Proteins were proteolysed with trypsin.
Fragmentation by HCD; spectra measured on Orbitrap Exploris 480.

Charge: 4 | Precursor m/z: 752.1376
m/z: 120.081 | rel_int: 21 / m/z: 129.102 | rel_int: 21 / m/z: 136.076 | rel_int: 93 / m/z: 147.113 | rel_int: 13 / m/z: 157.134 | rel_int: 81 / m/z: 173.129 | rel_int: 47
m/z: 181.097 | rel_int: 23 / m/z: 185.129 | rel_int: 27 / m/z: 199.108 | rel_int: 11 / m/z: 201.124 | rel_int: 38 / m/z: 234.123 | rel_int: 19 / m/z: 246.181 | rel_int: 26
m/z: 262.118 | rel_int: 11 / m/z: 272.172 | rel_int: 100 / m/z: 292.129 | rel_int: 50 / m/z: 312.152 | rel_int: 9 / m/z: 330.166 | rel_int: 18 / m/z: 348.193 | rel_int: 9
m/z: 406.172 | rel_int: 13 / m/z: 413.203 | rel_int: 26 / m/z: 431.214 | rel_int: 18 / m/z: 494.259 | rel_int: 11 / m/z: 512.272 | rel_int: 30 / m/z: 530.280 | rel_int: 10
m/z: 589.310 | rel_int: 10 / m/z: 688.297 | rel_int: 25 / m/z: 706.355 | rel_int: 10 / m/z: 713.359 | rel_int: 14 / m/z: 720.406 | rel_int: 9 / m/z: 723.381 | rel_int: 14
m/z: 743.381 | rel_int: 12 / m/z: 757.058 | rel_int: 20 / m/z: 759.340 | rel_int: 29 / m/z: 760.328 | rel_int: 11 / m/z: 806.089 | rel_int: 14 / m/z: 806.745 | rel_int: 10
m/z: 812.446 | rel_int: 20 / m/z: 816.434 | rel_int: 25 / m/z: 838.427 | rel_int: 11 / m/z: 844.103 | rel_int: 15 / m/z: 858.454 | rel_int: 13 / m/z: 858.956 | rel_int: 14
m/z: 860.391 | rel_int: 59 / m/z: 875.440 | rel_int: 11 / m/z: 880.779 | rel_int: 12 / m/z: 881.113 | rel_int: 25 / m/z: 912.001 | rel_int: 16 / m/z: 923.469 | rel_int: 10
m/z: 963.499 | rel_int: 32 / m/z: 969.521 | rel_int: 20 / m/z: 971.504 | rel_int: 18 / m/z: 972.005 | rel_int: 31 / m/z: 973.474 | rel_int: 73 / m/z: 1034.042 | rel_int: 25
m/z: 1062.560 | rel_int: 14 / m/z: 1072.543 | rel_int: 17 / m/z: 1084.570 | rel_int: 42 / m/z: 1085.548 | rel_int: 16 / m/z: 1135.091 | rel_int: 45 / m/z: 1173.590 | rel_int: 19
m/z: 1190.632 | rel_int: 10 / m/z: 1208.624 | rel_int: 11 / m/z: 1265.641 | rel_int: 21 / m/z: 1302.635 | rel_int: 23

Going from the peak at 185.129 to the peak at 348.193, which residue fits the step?
Observed difference: 163.064. Matching residue: tyrosine (Y). Residue mass: 163.063.

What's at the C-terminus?
Residue: lysine (K).

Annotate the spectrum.
120.081 = immonium F; 129.102 = y1-H2O; 136.076 = immonium Y; 147.113 = y1; 157.134 = a2; 185.129 = b2; 246.181 = y2; 348.193 = b3; 406.172 = int. YQN; 713.359 = y6; 720.406 = y12^2; 723.381 = y19^3; 757.058 = y20^3; 806.089 = y21^3; 812.446 = y14^2; 844.103 = y22^3; 912.001 = y16^2; 969.521 = y17^2; 1034.042 = y18^2; 1084.570 = y19^2; 1135.091 = y20^2; 1208.624 = y21^2; 1265.641 = y22^2

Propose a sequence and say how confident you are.
  AIYQNFTTEDAQAIKEIEKVTNHDVK 0.99
Probably co-isolated: TVETVLTAWDDPR (2+, m/z 751.88): 201.124 = b2; 272.172 = y2; 330.166 = b3; 431.214 = b4; 530.280 = b5; 759.340 = y6; 860.391 = y7; 973.474 = y8; 1072.543 = y9; 1173.590 = y10; 1302.635 = y11